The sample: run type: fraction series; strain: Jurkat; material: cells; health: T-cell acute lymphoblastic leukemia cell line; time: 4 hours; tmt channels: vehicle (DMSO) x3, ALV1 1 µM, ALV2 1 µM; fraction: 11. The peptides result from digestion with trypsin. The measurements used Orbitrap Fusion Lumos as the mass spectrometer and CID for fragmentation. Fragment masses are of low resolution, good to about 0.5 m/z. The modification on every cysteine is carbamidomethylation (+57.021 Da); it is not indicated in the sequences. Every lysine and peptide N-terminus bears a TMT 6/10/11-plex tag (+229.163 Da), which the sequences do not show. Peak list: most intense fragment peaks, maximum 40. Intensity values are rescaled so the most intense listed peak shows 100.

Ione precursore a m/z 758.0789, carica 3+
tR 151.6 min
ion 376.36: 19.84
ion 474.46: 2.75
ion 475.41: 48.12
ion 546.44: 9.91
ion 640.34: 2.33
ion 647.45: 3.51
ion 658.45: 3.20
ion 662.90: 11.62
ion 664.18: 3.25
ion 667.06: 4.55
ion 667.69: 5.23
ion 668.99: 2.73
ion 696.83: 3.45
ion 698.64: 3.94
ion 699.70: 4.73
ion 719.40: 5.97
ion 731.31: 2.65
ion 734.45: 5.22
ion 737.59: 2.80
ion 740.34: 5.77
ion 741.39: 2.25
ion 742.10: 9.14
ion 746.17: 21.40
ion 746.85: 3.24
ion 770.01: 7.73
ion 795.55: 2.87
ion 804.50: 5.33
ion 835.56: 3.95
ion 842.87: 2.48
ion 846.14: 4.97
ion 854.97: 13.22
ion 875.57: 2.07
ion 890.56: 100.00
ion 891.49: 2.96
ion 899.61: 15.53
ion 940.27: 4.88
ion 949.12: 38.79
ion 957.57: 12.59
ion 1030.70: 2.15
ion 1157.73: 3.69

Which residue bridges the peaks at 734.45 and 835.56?
With a residue mass of 101.05, threonine (T) matches the gap of 101.11.

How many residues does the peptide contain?
17 residues in total.

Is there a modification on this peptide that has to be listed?
Nope.

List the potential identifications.
NESSYFPGNVLTSTAVK (0.99)

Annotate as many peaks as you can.
376.36 -> y1; 475.41 -> y2; 546.44 -> y3; 658.45 -> y11++; 662.90 -> b10++; 719.40 -> b11++; 734.45 -> y5; 770.01 -> b12++; 835.56 -> y6; 854.97 -> b14-H2O++; 890.56 -> b15-H2O++; 899.61 -> b15++; 949.12 -> b16++; 957.57 -> b6; 1030.70 -> y8-NH3

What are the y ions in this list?
y1, y2, y3, y5, y6 and y11.

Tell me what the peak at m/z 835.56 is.
m/z 835.56 corresponds to y6, i.e. the last 6 residues (TSTAVK), charge 1+.